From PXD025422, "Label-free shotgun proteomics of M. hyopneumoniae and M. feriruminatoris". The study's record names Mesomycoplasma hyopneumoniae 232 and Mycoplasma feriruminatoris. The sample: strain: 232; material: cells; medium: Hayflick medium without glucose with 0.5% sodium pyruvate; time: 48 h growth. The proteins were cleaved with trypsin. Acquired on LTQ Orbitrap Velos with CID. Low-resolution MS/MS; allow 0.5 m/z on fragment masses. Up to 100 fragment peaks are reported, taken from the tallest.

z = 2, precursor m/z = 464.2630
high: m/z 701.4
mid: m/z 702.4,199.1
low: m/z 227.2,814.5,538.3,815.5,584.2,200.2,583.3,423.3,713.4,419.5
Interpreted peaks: y5 701.4; y5 M+1 702.4; a2 199.1; b2 227.2; y6 814.5; y4 538.3; y6 M+1 815.5; y3 423.3
Putative peptide: IIYDLYK - 0.99
Share of listed intensity explained: 97%; Backbone bonds with an ion: 4 of 6; Taxon: Mesomycoplasma hyopneumoniae; Order not shown by the fragments: L5-K7